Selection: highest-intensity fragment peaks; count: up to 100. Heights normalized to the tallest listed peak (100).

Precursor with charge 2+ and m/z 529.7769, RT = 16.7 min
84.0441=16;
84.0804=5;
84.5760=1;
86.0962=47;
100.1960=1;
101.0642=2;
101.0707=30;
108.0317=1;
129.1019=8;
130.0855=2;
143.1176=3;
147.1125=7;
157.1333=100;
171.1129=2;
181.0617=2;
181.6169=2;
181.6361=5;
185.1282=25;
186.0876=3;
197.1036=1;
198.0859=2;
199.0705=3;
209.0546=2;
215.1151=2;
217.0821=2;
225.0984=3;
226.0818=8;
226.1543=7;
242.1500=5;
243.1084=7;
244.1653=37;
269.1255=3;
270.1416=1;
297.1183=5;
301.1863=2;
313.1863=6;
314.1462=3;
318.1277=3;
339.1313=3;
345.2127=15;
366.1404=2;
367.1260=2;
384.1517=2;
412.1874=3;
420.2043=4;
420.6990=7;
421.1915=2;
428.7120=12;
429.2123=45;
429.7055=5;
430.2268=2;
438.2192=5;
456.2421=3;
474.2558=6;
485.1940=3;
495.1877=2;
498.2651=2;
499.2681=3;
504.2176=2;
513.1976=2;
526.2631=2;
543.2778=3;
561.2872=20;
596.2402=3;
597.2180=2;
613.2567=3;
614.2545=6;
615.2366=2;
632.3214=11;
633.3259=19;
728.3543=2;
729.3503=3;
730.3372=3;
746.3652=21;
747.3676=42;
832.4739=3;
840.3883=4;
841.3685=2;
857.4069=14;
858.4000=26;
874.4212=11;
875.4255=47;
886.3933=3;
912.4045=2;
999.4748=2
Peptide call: AIQNASETPK
Confidence: 99%
Mods: none | Calculated mass: 1057.5404 Da | Mass error: -1.1 ppm | Bonds covered: 8 of 9 | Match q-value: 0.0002 | Residues the ladder does not order: A1-I2
Interpreted peaks: {"84.0441": "immonium E-H2O", "84.0804": "immonium K-NH3", "86.0962": "immonium L/I", "101.0707": "immonium Q", "129.1019": "y1-H2O", "130.0855": "y1-NH3", "147.1125": "y1", "157.1333": "a2", "185.1282": "b2", "186.0876": "int. NA", "199.0705": "int. SE-H2O", "215.1151": "int. QN-CO", "217.0821": "int. SE", "226.1543": "y2-H2O", "242.1500": "int. IQ", "243.1084": "int. QN", "244.1653": "y2", "313.1863": "b3", "314.1462": "int. QNA", "318.1277": "int. SET", "345.2127": "y3", "428.7120": "y8-H2O++", "456.2421": "y4-H2O", "474.2558": "y4", "498.2651": "b5", "543.2778": "y5-H2O", "561.2872": "y5", "632.3214": "y6", "728.3543": "y7-H2O", "746.3652": "y7", "874.4212": "y8"}

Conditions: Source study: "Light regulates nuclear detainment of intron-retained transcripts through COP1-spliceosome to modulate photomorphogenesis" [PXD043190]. Origin (species): Arabidopsis thaliana. Experimental condition: genotype: DCS2 overexpression (YFP tag); treatment: immunoprecipitation bait DCS2 (YFP tag). The proteins had been digested by trypsin. Precursors were fragmented using HCD; instrument: Orbitrap Fusion.